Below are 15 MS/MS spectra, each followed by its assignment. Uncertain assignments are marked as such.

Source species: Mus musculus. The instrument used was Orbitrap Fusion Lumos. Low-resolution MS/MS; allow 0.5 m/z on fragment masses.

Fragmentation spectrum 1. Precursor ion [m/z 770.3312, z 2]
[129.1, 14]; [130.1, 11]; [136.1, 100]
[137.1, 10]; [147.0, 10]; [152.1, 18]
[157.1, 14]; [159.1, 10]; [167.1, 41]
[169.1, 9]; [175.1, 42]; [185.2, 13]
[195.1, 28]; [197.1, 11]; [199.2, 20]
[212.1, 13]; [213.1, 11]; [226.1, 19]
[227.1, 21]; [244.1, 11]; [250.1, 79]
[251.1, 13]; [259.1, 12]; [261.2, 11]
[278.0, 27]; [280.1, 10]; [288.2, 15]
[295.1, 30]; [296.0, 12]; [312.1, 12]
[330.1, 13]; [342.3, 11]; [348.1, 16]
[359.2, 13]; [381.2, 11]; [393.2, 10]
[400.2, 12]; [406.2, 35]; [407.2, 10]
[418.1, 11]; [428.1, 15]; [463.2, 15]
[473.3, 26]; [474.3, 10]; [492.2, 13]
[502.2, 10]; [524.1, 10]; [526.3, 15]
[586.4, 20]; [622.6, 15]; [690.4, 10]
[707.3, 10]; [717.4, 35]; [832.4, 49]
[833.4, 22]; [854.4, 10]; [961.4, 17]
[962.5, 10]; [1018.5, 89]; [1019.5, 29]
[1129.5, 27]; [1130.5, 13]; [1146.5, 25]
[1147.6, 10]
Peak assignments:
| m/z | ion |
|---|---|
| 175.1 | y1 +R |
| 288.2 | y2 +I |
| 359.2 | y3 +A |
| 473.3 | y4 +N |
| 586.4 | y5 +L |
| 717.4 | y6 +M |
| 832.4 | y7 +D |
| 961.4 | y8 +E |
| 1018.5 | y9 +G |
| 1146.5 | y10 +Q |
| 157.1 | y1-H2O |
| 1129.5 | y10-NH3 |
| 199.2 | b2-H3PO4 |
| 474.3 | y4+i |
| 833.4 | y7+i |
| 962.5 | y8+i |
| 1019.5 | y9+i |
| 1130.5 | y10-NH3+i |
| 1147.6 | y10+i |
Putative peptide: ES[Phospho]PQGEDMLNAIR - confident, 99%
Organism: Mus musculus

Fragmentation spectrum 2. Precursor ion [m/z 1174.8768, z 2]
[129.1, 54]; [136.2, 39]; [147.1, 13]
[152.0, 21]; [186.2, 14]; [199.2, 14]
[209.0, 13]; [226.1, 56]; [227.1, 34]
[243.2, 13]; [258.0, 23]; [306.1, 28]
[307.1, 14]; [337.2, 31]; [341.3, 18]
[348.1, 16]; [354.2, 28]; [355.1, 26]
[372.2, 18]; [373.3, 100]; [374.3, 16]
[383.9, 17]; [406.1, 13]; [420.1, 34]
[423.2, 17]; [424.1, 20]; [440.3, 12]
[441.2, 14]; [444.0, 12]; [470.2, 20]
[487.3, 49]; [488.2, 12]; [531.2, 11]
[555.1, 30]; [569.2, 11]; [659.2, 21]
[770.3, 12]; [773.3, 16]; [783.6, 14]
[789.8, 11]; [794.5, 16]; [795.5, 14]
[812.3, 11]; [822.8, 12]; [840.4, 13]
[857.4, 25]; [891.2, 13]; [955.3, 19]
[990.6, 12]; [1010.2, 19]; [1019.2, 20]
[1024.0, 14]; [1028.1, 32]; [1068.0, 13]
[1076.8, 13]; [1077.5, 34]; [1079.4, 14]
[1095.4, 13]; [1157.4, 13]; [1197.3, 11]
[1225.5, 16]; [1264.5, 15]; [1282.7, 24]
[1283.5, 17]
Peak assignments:
| m/z | ion |
|---|---|
| 147.1 | y1 +K |
| 373.3 | y3 +PE |
| 487.3 | y4 +N |
| 659.2 | y6 +GD |
| 955.3 | y8 +S[Phospho]E |
| 372.2 | b3 +ENQ |
| 773.3 | b7 |
| 129.1 | y1-H2O |
| 470.2 | y4-NH3 |
| 770.3 | y7-H2O |
| 857.4 | y8-H3PO4 |
| 226.1 | b2-H2O |
| 354.2 | b3-H2O |
| 441.2 | b4-H2O |
| 812.3 | b8-H2O |
| 1095.4 | b10-NH3 |
| 374.3 | y3+i |
| 488.2 | y4+i |
Putative peptide: ENQSEGKGS[Phospho]DS[Phospho]DS[Phospho]EGDNPEK - leaning, 65%; alternatively ENQS[Phospho]EGKGS[Phospho]DSDS[Phospho]EGDNPEK - doubtful, 15%; alternatively something unlisted - doubtful, 20%
These differ only in where the modification sits.

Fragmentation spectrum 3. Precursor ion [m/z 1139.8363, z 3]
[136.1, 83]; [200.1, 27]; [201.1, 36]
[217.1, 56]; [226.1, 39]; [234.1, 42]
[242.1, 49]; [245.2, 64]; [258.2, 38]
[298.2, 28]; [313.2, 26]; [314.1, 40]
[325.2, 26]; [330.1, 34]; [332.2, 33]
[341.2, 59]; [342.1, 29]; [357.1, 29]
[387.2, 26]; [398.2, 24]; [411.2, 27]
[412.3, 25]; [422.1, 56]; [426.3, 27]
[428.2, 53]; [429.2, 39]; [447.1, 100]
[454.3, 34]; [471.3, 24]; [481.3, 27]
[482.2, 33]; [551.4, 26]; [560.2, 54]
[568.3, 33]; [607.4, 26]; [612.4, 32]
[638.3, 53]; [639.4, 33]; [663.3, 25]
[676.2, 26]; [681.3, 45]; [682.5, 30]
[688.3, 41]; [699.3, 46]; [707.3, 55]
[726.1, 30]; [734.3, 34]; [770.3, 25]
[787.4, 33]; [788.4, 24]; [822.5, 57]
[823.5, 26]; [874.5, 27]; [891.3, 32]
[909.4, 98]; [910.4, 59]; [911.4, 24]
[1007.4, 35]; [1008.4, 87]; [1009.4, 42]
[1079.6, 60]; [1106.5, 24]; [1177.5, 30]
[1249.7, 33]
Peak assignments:
| m/z | ion |
|---|---|
| 234.1 | y2 +SK |
| 422.1 | y4 +GM |
| 551.4 | y5 +E |
| 638.3 | y6 +S |
| 1007.4 | y9 +SDS[Phospho] |
| 1106.5 | y10 +V |
| 1177.5 | y11 +A |
| 245.2 | b2 +DE |
| 332.2 | b3 +S |
| 447.1 | b4 +D |
| 560.2 | b5 +L |
| 688.3 | b6 +Q |
| 787.4 | b7 +V |
| 822.5 | b16^2 |
| 707.3 | y7-H3PO4 |
| 909.4 | y9-H3PO4 |
| 1008.4 | y10-H3PO4 |
| 314.1 | b3-H2O |
| 770.3 | b7-NH3 |
| 217.1 | a2 |
| 874.5 | y18-H3PO4^2 or b8 |
| 1249.7 | b25^2 or y13-H3PO4 |
| 910.4 | y9-H3PO4+i |
| 1009.4 | y10-H3PO4+i |
Putative peptide: DESDLQVSPQDGTLSAVAQEGLAVSDS[Phospho]SEGMSK - tentative, 50%; alternatively DESDLQVSPQDGTLSAVAQEGLAVS[Phospho]DSSEGMSK - tentative, 40%; alternatively DESDLQVSPQDGTLSAVAQEGLAVSDSS[Phospho]EGMSK - doubtful, 5%
These differ only in where the modification sits.
Organism: Mus musculus

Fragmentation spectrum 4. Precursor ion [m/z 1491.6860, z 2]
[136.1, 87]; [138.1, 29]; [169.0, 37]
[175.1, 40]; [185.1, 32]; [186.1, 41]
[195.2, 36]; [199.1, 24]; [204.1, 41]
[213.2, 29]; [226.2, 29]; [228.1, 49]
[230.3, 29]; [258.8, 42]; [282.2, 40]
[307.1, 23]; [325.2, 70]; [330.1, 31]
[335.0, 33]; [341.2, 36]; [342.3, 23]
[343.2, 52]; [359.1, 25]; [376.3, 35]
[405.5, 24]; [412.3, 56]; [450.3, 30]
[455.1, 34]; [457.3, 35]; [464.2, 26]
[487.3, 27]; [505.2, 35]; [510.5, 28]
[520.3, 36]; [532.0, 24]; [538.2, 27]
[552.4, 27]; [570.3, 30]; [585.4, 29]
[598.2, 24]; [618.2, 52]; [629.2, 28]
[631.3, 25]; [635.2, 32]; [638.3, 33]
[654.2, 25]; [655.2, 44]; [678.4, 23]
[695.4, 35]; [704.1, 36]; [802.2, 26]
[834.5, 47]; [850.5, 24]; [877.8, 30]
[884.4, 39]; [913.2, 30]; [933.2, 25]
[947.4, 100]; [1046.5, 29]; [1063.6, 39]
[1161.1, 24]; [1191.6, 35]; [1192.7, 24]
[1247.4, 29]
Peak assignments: nothing assigned
Putative peptide: unassigned

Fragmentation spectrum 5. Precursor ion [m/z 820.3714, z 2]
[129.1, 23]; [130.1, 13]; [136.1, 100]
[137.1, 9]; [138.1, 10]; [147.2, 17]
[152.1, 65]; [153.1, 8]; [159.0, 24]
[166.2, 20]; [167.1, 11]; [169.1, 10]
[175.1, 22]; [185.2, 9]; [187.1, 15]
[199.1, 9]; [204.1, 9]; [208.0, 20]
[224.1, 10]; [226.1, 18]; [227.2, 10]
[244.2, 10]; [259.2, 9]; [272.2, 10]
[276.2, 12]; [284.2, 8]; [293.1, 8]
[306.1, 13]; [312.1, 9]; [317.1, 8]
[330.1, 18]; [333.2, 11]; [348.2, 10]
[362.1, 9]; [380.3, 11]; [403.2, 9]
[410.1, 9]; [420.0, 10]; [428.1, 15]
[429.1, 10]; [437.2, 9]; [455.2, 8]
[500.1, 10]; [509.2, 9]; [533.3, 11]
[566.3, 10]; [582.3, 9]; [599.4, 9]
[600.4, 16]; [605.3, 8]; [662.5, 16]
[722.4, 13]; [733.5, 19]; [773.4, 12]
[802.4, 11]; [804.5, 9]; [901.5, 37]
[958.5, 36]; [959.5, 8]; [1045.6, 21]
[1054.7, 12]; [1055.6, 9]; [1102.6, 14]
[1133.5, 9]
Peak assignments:
| m/z | ion |
|---|---|
| 175.1 | y1 +R |
| 276.2 | y2 +T |
| 333.2 | y3 +G |
| 533.3 | y5 +SL |
| 662.5 | y6 +E |
| 733.5 | y7 +A |
| 804.5 | y8 +A |
| 901.5 | y9 +P |
| 958.5 | y10 +G |
| 1045.6 | y11 +S |
| 1102.6 | y12 +G |
| 600.4 | y13^2 +P |
| 187.1 | b2 +SV |
| 259.2 | y2-NH3 |
| 169.1 | b2-H2O |
| 959.5 | y10+i |
Putative peptide: SVSS[Phospho]PGSGPAAESLGTR - leaning, 75%; alternatively SVS[Phospho]SPGSGPAAESLGTR - doubtful, 20%
These differ only in where the modification sits.
Organism: Mus musculus

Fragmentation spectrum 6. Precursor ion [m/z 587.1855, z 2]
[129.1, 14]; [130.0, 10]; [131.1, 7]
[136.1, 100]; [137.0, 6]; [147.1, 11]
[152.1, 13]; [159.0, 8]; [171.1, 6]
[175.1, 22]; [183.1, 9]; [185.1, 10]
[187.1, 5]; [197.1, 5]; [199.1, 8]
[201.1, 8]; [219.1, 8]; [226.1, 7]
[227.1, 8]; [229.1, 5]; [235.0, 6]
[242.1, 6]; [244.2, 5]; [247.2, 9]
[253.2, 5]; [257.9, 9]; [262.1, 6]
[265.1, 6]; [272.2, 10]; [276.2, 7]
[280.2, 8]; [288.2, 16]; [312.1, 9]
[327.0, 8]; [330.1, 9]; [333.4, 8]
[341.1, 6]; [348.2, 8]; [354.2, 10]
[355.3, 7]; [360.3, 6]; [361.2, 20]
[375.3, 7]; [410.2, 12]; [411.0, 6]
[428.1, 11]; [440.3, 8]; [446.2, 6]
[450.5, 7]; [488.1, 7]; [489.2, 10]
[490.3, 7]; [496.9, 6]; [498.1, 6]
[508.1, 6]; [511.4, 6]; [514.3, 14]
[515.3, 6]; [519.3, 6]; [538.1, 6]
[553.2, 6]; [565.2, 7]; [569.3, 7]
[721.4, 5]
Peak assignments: nothing assigned
Putative peptide: unidentified

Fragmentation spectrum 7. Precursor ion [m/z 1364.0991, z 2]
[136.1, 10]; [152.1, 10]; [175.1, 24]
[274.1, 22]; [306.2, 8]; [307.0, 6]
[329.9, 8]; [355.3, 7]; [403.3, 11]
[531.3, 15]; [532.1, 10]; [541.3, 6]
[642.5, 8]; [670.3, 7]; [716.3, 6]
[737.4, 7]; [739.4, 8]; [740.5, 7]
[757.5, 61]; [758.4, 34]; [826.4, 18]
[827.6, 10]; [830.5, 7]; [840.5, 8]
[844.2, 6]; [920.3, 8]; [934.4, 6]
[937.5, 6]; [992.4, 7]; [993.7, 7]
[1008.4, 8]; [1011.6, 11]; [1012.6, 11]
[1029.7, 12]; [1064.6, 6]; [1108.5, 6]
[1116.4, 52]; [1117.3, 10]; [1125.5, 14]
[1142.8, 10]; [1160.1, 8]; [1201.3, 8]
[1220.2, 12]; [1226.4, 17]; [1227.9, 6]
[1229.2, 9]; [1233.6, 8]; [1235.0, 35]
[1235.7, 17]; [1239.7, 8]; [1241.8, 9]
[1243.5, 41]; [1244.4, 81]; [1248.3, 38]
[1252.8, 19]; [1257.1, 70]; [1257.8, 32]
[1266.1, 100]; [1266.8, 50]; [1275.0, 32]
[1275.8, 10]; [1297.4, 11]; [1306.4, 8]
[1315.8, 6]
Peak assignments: nothing assigned
Putative peptide: no reliable match

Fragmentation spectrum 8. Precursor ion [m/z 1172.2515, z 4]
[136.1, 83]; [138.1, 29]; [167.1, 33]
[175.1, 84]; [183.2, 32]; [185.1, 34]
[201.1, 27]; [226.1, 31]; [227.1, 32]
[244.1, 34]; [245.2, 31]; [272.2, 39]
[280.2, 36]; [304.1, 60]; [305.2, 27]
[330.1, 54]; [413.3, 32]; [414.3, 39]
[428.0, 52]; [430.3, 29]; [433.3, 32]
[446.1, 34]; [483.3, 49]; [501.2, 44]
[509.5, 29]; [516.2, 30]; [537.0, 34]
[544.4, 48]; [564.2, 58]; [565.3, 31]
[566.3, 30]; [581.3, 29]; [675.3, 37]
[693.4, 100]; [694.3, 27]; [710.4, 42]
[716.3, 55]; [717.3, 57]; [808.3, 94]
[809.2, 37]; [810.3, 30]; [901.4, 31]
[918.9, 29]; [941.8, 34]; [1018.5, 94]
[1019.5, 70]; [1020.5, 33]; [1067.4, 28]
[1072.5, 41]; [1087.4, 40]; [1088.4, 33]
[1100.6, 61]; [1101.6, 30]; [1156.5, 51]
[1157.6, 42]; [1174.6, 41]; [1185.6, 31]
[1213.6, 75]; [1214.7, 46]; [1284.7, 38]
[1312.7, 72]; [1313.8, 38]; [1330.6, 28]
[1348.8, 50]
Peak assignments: nothing assigned
Putative peptide: unassigned

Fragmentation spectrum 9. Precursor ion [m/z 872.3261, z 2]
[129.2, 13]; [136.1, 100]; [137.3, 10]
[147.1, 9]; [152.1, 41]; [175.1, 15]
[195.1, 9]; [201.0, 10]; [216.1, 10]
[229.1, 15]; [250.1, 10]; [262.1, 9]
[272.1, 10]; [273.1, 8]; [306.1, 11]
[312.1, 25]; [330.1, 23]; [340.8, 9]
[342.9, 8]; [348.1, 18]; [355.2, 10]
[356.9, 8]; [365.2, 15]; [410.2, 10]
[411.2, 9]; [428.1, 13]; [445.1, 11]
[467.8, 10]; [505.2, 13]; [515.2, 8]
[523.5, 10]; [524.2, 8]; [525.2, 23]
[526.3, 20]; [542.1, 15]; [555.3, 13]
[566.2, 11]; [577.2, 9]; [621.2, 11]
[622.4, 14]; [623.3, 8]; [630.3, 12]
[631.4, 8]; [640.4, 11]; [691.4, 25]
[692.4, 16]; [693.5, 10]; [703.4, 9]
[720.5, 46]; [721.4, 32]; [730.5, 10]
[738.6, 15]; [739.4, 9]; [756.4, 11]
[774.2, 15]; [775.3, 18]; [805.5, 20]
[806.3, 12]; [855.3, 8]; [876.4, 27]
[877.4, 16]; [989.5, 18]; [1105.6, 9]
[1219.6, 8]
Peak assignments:
| m/z | ion |
|---|---|
| 175.1 | y1 +R |
| 505.2 | y5 |
| 691.4 | y7 +GE |
| 805.5 | y8 +N |
| 876.4 | y9 +A |
| 989.5 | y10 +L |
| 1219.6 | y12 +DD |
| 229.1 | b3 +GGN |
| 525.2 | b5 +ES[Phospho] |
| 806.3 | y8+i |
| 877.4 | y9+i |
Putative peptide: GGNES[Phospho]DDLANGETGGDR - confident, 99%
Organism: Mus musculus

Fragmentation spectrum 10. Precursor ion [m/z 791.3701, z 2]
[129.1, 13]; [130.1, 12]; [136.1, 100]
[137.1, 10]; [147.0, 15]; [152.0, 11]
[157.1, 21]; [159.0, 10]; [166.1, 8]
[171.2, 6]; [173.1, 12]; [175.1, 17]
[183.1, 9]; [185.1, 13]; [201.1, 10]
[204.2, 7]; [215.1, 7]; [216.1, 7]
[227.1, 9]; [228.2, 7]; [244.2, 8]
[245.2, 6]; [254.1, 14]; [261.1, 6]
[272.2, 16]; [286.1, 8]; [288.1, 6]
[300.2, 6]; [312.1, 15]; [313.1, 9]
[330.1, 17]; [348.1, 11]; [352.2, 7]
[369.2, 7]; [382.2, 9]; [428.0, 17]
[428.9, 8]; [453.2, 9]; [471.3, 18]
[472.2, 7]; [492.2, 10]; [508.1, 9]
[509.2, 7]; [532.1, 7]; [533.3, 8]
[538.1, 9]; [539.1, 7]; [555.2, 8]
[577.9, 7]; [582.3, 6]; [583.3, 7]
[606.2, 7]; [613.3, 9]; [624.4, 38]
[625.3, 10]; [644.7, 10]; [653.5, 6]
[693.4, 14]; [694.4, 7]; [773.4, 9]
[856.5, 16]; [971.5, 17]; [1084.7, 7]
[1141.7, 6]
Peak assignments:
| m/z | ion |
|---|---|
| 175.1 | y1 +R |
| 624.4 | y6 |
| 185.1 | b2 +AL |
| 693.4 | y7-H3PO4 |
| 856.5 | y8-H3PO4 |
| 971.5 | y9-H3PO4 |
| 1084.7 | y10-H3PO4 |
| 382.2 | b5-H2O |
| 244.2 | a3 |
| 157.1 | a2 or y1-H2O |
| 254.1 | b3-H2O or y2-H2O |
| 272.2 | y2 or b3 |
| 773.4 | b8-H2O or y7-H2O |
| 136.1 | imm(Y) |
| 625.3 | y6+i |
| 694.4 | y7-H3PO4+i |
Putative peptide: ALSAGLDYS[Phospho]PPSAPR - fairly confident, 95%
Organism: Mus musculus

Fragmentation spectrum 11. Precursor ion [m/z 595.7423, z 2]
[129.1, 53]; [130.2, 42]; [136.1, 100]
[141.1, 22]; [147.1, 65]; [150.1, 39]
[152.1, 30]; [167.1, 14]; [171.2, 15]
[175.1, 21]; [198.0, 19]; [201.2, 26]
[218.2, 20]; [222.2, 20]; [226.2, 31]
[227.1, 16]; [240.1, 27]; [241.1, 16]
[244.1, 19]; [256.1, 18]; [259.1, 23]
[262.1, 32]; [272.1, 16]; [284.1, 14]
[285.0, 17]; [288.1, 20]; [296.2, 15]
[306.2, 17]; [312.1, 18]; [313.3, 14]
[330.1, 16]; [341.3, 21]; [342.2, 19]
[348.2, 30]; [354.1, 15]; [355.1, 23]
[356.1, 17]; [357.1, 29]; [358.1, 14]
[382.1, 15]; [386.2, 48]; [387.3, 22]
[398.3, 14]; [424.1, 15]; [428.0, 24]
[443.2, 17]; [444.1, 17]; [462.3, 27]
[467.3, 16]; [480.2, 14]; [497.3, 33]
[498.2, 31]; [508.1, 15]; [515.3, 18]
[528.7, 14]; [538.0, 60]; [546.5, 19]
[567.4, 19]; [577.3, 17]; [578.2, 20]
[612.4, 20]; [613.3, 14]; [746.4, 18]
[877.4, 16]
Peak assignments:
| m/z | ion |
|---|---|
| 147.1 | y1 +K |
| 262.1 | y2 +D |
| 462.3 | y4 +SL |
| 129.1 | y1-H2O |
| 746.4 | y7-H3PO4 |
| 877.4 | y8-H3PO4 |
| 198.0 | b2-H2O |
| 330.1 | b3-NH3 |
Putative peptide: QSMS[Phospho]SQSLDK - leaning, 70%; alternatively QSMSS[Phospho]QSLDK - doubtful, 15%; alternatively QS[Phospho]MSSQSLDK - doubtful, 10%
These differ only in where the modification sits.
Organism: Mus musculus

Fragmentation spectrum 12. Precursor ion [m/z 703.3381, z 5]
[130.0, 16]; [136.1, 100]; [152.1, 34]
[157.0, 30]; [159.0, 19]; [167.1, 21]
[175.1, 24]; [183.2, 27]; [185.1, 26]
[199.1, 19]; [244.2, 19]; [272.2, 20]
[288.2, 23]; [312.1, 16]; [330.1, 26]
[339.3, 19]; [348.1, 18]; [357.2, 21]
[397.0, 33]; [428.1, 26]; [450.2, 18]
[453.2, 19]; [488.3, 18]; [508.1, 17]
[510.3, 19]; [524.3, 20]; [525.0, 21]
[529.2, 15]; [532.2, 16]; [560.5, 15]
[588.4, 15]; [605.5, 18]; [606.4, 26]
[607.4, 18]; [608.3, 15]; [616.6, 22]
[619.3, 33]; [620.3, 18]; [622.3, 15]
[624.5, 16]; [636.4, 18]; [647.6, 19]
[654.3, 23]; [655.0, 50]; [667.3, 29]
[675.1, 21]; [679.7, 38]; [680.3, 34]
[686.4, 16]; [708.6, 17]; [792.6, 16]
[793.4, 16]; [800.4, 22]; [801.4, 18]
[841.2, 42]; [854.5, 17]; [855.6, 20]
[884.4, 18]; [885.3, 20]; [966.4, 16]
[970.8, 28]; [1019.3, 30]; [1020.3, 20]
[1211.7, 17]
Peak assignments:
| m/z | ion |
|---|---|
| 175.1 | y1 +R |
| 272.2 | y2 +P |
| 428.1 | y3 +R |
| 624.5 | y5 +PV |
| 792.6 | y7 +PA |
| 397.0 | y7^2 |
| 524.3 | y10^2 +PAS |
| 616.6 | y12^2 +LA |
| 841.2 | y16^2 |
| 884.4 | y17^2 +S |
| 970.8 | y19^2 +TA |
| 647.6 | y19^3 |
| 1019.3 | y20^2 +P |
| 679.7 | y20^3 |
| 199.1 | b2 +TP |
| 157.0 | y1-H2O |
| 510.3 | y4-NH3 |
| 1211.7 | b12-H3PO4 |
| 532.2 | a5 |
| 348.1 | b3-H2O or y6^2 |
| 606.4 | y5-H2O or b12-H3PO4^2 |
Putative peptide: TPS[Phospho]PPEEPSPLPS[Phospho]PTASPNHTLAPASPAPVRPR - tentative, 40%; alternatively TPS[Phospho]PPEEPS[Phospho]PLPSPTASPNHTLAPASPAPVRPR - doubtful, 25%; alternatively TPSPPEEPS[Phospho]PLPS[Phospho]PTASPNHTLAPASPAPVRPR - doubtful, 15%; alternatively something unlisted - doubtful, 20%
These differ only in where the modification sits.
Organism: Mus musculus

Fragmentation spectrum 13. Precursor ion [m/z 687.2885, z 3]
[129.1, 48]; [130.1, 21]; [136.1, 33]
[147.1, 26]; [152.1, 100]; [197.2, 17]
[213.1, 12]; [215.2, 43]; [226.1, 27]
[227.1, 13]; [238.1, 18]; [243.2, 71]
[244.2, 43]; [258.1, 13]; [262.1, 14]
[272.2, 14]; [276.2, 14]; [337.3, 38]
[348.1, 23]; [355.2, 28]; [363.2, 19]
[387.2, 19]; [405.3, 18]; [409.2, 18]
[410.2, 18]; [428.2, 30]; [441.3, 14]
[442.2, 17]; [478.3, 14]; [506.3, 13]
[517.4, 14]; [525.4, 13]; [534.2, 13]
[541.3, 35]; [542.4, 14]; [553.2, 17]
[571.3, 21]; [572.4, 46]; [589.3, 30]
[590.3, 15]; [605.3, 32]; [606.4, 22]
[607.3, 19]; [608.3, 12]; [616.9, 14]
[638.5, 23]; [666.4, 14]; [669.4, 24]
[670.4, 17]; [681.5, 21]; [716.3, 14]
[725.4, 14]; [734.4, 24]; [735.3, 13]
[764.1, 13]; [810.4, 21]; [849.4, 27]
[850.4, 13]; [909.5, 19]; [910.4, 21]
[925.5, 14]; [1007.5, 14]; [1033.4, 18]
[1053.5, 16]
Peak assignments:
| m/z | ion |
|---|---|
| 147.1 | y1 +K |
| 244.2 | y2 +P |
| 541.3 | y5 +PAE |
| 910.4 | y8 +SDS[Phospho] |
| 1007.5 | y9 +P |
| 226.1 | b2 +KP |
| 810.4 | b8 |
| 925.5 | b9 +D |
| 1053.5 | b10 +Q |
| 129.1 | y1-H2O |
| 725.4 | y7-H3PO4 |
| 337.3 | b3-H2O |
| 355.2 | b3 or y3-H2O |
| 542.4 | y5+i |
Putative peptide: KPEPDGGEDQPSDS[Phospho]PAEPK - fairly confident, 95%
Organism: Mus musculus

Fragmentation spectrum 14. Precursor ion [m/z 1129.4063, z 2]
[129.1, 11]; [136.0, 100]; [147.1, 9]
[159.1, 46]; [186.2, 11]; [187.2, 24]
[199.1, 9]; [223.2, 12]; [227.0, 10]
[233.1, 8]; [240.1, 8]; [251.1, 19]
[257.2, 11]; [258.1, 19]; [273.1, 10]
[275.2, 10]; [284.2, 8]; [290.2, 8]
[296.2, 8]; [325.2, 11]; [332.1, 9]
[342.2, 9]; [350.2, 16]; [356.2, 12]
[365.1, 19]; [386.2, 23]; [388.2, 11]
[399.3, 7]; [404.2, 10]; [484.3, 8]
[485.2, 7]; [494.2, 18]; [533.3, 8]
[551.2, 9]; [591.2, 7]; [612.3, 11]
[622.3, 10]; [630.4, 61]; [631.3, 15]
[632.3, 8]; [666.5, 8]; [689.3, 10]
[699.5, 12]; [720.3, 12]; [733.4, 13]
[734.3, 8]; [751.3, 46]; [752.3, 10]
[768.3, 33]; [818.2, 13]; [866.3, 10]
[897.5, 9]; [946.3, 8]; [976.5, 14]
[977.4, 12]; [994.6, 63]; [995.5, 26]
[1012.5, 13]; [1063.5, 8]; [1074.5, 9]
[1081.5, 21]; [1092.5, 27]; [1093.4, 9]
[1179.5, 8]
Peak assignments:
| m/z | ion |
|---|---|
| 147.1 | y1 +K |
| 275.2 | y2 +Q |
| 404.2 | y3 +E |
| 533.3 | y4 +E |
| 630.4 | y5 +P |
| 187.2 | b2 +SV |
| 350.2 | b3 +Y |
| 494.2 | b5 +SG |
| 622.3 | b6 +Q |
| 129.1 | y1-H2O |
| 257.2 | y2-H2O |
| 258.1 | y2-NH3 |
| 386.2 | y3-H2O |
| 612.3 | y5-H2O |
| 699.5 | y6-H3PO4 |
| 866.3 | y7-H2O |
| 1012.5 | y9-H3PO4 |
| 1092.5 | y9-H2O |
| 1179.5 | y10-H3PO4 |
| 332.1 | b3-H2O |
| 720.3 | b7-NH3 |
| 159.1 | a2 |
| 136.0 | imm(Y) |
| 631.3 | y5+i |
| 1093.4 | y9-H2O+i |
Putative peptide: SVYSGQDDES[Phospho]PESS[Phospho]PEEQK - leaning, 80%; alternatively SVYSGQDDESPES[Phospho]S[Phospho]PEEQK - doubtful, 10%; alternatively SVYSGQDDES[Phospho]PES[Phospho]SPEEQK - doubtful, 5%
These differ only in where the modification sits.
Organism: Mus musculus

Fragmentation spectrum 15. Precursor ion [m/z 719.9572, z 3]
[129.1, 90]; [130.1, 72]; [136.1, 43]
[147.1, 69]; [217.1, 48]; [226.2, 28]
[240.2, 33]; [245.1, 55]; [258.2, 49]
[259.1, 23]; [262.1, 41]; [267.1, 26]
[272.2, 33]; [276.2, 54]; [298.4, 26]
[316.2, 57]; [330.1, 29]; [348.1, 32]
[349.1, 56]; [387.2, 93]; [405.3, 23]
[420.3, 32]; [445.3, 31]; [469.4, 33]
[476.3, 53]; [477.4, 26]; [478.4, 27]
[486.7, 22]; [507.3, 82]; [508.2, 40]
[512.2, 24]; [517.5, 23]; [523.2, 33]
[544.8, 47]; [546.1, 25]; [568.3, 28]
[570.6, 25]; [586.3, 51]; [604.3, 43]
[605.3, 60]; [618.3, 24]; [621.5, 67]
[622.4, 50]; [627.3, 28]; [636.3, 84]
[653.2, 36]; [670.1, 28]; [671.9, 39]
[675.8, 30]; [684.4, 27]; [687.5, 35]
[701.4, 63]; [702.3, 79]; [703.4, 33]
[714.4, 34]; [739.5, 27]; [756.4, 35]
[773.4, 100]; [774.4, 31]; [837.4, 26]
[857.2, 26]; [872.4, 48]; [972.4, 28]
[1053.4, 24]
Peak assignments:
| m/z | ion |
|---|---|
| 147.1 | y1 +K |
| 262.1 | y2 +D |
| 349.1 | y3 +S |
| 420.3 | y4 +A |
| 507.3 | y5 +S |
| 636.3 | y6 +E |
| 773.4 | y7 +H |
| 872.4 | y8 +V |
| 544.8 | y10^2 +SE |
| 653.2 | y12^2 +TD |
| 478.4 | b8^2 |
| 129.1 | y1-H2O |
| 618.3 | y6-H2O |
| 267.1 | b2-H2O |
| 756.4 | b7-H3PO4 |
| 972.4 | b9-H3PO4 |
| 486.7 | b9-H3PO4^2 |
| 684.4 | b12-H2O^2 |
| 687.5 | prec-H3PO4^3 |
| 774.4 | y7+i |
Putative peptide: QRGS[Phospho]ETDTDSEVHESASDK - tentative, 55%; alternatively QRGSETDT[Phospho]DSEVHESASDK - doubtful, 25%; alternatively QRGSET[Phospho]DTDSEVHESASDK - doubtful, 15%
These differ only in where the modification sits.
Organism: Mus musculus